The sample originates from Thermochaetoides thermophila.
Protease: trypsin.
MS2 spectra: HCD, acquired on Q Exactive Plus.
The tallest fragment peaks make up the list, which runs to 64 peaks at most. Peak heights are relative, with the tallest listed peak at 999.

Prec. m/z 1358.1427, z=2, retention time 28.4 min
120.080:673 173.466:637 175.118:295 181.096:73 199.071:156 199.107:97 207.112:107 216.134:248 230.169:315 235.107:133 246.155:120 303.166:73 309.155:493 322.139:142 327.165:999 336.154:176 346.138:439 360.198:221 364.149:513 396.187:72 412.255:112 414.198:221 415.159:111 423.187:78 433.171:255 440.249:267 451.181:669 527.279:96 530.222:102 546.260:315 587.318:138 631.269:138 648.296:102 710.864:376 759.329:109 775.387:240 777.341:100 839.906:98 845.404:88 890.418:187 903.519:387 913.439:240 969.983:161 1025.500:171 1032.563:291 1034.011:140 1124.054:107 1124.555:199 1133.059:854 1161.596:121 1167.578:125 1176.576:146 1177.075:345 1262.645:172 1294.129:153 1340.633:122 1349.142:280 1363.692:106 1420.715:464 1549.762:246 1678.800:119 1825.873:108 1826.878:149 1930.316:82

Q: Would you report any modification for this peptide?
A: Yes - acetylation on the N-terminus and a TMT 6/10/11-plex tag on K17.

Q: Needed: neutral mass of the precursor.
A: M = (m/z − 1.00728) × 2 = 2714.271 Da.

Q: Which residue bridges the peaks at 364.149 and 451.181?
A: Difference 87.032, in line with serine (S) (residue mass 87.032).

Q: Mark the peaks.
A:
- 175.118: y1 +R
- 246.155: y2 +A
- 360.198: y3 +N
- 546.260: y5 +GE
- 903.519: y6 +K(+229.16)
- 1032.563: y7 +E
- 1161.596: y8 +E
- 1262.645: y9 +T
- 1363.692: y10 +T
- 1420.715: y11 +G
- 710.864: y11^2+
- 1549.762: y12 +E
- 775.387: y12^2+
- 1678.800: y13 +E
- 839.906: y13^2+
- 1825.873: y14 +F
- 913.439: y14^2+
- 969.983: y15^2+ +I
- 1034.011: y16^2+ +Q
- 1133.059: y18^2+ +PT
- 1176.576: y19^2+ +S
- 364.149: b3 +(+42.01)-SSF
- 451.181: b4 +S
- 777.341: b7 +PTQ
- 890.418: b8 +I
- 1025.500: y16-NH3^2+
- 1124.054: y18-H2O^2+
- 1124.555: y18-NH3^2+
- 1167.578: y19-H2O^2+
- 199.071: b2-H2O
- 346.138: b3-H2O
- 433.171: b4-H2O
- 530.222: b5-H2O
- 631.269: b6-H2O
- 759.329: b7-H2O
- 336.154: a3
- 423.187: a4
- 1349.142: prec-H2O^2+
- 181.096: int. PT-H2O
- 199.107: int. PT
- 207.112: int. SF-CO
- 235.107: int. SF
- 309.155: int. PTQ-H2O
- 322.139: int. SFS
- 327.165: int. PTQ
- 414.198: int. SPTQ
- 440.249: int. PTQI
- 587.318: int. PTQIF
- 120.080: imm F
- 230.169: intact tag
- 1177.075: y19^2+ isotope
- 1826.878: y14 isotope

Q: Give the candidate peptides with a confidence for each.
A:
- (+42.01)-SSFSPTQIFEEGTTEEK(+229.16)GENAR (confidence 0.99)

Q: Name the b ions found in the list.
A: b3, b4, b7 and b8.

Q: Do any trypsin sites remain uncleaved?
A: Cleavage did not occur after K17; the total is 1.